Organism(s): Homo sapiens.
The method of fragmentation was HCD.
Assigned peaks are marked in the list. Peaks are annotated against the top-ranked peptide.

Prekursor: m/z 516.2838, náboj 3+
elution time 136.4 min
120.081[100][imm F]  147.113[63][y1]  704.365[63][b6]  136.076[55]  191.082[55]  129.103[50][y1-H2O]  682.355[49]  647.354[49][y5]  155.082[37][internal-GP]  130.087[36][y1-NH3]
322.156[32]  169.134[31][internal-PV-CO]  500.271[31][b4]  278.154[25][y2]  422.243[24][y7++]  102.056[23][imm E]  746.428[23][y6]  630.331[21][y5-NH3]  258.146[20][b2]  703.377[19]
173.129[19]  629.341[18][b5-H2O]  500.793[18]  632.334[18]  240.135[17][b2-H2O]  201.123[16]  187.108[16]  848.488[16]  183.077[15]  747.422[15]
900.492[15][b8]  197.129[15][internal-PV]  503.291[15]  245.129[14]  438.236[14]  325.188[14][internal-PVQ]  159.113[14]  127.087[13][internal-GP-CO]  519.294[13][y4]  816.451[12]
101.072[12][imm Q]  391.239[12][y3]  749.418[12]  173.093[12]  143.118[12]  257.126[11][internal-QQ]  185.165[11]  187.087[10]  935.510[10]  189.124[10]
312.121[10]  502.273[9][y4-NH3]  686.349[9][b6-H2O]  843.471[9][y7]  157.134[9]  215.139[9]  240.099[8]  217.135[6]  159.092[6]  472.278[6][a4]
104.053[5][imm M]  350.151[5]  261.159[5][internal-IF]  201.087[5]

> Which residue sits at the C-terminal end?
Lysine (K).

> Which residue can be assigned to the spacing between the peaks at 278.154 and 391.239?
They sit 113.085 apart, and that matches leucine or isoleucine (L/I) (residue mass 113.084).

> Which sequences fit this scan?
KEEIFGPVQQIMK
Est. probability: 0.99

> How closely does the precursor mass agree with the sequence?
The mass error is +4.6 ppm, as the calculated m/z is 516.2814.

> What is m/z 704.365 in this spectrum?
The peak at m/z 704.365 belongs to b6, i.e. the first 6 residues (KEEIFG), charge 1+.

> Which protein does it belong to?
Aldehyde dehydrogenase 1A1 (ALDH1A1, P00352), residues 398 to 410.